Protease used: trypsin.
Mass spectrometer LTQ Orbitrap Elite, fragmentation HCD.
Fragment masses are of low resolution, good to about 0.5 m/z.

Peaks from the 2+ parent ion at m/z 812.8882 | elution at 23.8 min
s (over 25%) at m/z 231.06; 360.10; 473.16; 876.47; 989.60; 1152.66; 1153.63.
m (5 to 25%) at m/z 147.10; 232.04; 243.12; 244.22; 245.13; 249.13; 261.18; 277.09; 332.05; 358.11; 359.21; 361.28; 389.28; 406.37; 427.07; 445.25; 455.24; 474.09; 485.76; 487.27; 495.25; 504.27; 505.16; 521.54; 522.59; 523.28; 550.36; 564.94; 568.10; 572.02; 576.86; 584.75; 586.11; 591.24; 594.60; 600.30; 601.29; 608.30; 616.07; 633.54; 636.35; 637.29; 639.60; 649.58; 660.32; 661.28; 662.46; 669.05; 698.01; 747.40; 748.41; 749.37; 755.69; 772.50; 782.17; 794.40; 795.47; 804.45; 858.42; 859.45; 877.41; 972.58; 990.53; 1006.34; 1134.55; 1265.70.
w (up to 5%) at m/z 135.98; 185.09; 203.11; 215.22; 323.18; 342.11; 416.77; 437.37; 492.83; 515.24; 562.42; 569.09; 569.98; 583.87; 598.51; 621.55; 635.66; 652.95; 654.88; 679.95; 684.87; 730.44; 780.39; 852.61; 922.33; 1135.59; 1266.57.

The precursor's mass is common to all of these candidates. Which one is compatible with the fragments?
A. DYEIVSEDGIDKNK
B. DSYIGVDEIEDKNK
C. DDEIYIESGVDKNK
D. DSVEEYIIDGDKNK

DDEIYIESGVDKNK, listed as C. Matched b and y ion counts: 6 for A, 10 for B, 20 for C and 7 for D.

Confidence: confident
Fragment assignments: 147.10 = y1, 261.18 = y2, 389.28 = y3, 504.27 = y4, 660.32 = y6, 747.40 = y7, 876.47 = y8, 989.60 = y9, 1152.66 = y10, 576.86 = y10^2+, 1265.70 = y11, 633.54 = y11^2+, 231.06 = b2, 360.10 = b3, 473.16 = b4, 636.35 = b5, 749.37 = b6, 243.12 = y2-18, 487.27 = y4-17, 730.44 = y7-17, 858.42 = y8-18, 972.58 = y9-17, 1134.55 = y10-18, 342.11 = b3-18, 455.24 = b4-18, 203.11 = a2, 332.05 = a3, 445.25 = a4, 608.30 = a5, 361.28 = b3 13C, 474.09 = b4 13C, 505.16 = y4 13C, 637.29 = b5 13C, 661.28 = y6 13C, 748.41 = y7 13C, 877.41 = y8 13C, 990.53 = y9 13C, 1153.63 = y10 13C, 1266.57 = y11 13C